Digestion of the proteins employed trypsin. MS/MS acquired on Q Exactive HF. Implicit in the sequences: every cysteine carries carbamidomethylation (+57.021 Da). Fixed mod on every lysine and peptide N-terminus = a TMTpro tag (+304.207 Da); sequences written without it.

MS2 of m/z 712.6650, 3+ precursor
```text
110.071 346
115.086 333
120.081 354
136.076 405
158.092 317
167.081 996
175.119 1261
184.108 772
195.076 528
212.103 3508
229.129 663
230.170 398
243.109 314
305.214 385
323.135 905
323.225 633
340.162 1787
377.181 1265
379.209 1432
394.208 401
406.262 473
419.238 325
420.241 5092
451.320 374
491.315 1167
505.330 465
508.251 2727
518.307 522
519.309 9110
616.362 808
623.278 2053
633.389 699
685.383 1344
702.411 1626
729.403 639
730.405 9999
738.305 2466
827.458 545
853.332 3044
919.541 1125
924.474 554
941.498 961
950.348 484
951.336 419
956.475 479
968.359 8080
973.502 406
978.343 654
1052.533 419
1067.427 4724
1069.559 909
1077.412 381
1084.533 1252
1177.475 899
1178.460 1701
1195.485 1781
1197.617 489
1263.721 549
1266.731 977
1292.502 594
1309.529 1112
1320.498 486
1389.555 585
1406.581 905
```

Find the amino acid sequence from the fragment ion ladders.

The neutral mass of the precursor (m/z 712.6650, 3+) is 2134.973 Da.

Reading from the C-terminal end, the y series starts at water plus a proton (19.018):
y1 175.119: +156.101 = R
y3 379.209: +204.090 = a gap (could be F + G, in either order)
y4 508.251: +129.042 = E
y5 623.278: +115.027 = D
y6 738.305: +115.027 = D
y7 853.332: +115.027 = D
y8 968.359: +115.027 = D
y9 1067.427: +99.068 = V
y10 1195.485: +128.058 = Q
y11 1309.529: +114.044 = N
y12 1406.581: +97.052 = P
Taking the last y ion from MH+ leaves 729.40 = unidentified residues

The b ions, taken from the N-terminus, build up from a proton (1.007):
b1 420.241: +419.234 = D with the terminal +304.21
b2 519.309: +99.068 = V
b3 616.362: +97.053 = P
b4 730.405: +114.043 = N
b5 827.458: +97.053 = P
b6 941.498: +114.040 = N
b7 1069.559: +128.061 = Q

Result: DVPNPNQVDDDDE{204.090}R, incomplete where a mass is shown.

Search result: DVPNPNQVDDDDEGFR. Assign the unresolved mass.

204.090 = GF (calculated 204.090)
Total: 2134.973 Da calculated, 2134.973 Da from the precursor.

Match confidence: 99%
Peak assignments:
175.119: y1
379.209: y3
508.251: y4
623.278: y5
738.305: y6
853.332: y7
968.359: y8
1067.427: y9
1195.485: y10
1309.529: y11
1406.581: y12
420.241: b1
519.309: b2
616.362: b3
730.405: b4
827.458: b5
941.498: b6
1069.559: b7
158.092: y1-NH3
950.348: y8-H2O
951.336: y8-NH3
1177.475: y10-H2O
1178.460: y10-NH3
1292.502: y11-NH3
1389.555: y12-NH3
924.474: b6-NH3
1052.533: b7-NH3
491.315: a2
702.411: a4
184.108: PN-CO internal
212.103: PN internal
243.109: NQ internal
340.162: PNQ internal
120.081: Imm-F
305.214: tag ion